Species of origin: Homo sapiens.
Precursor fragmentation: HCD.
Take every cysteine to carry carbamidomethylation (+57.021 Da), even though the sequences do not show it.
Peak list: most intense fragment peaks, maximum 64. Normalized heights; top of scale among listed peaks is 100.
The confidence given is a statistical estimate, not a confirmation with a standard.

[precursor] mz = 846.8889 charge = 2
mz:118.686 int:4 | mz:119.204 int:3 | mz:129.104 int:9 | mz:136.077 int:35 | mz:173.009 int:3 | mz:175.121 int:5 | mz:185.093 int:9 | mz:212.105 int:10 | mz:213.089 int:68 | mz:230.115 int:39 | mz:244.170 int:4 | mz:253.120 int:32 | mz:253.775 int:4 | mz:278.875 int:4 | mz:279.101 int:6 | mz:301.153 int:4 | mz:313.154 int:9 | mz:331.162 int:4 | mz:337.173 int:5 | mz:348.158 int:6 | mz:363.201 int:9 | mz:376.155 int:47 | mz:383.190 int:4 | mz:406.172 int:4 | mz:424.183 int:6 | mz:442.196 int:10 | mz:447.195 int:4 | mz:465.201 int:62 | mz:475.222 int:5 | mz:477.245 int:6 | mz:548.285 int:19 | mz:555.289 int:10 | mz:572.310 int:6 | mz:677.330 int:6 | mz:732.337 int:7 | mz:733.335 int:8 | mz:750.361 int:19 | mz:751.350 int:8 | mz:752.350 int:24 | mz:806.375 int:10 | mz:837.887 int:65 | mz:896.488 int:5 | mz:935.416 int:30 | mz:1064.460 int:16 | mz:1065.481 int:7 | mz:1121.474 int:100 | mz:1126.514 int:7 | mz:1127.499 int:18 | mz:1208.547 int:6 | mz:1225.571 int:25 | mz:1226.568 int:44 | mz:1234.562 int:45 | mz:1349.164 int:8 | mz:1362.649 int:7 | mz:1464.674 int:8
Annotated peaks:
y1 +R	175.121
y3 +TS	363.201
y4 +N	477.245
y5 +A	548.285
y6 +E	677.330
y7 +E	806.375
y8 +E	935.416
y9 +E	1064.460
y10 +G	1121.474
y11 +L	1234.562
y13++ +TQ	732.337
b2 +QT	230.115
b3 +T	331.162
b5 +QL	572.310
b2-H2O	212.105
b2-NH3	213.089
b3-H2O	313.154
b4-NH3	442.196
b5-NH3	555.289
b10-H2O	1127.499
precursor-H2O++	837.887
Plausible peptides:
  QTTQLGEEEEANTSR (prob. 99%)
Monoisotopic mass: 1691.7598 Da
Intensity explained: 53%
Backbone bonds with an ion: 12 of 14
Protein: Fc receptor-like protein 4 (FCRL4, Q96PJ5)
Position in protein: 467-481
Neutral mass: 1691.763 Da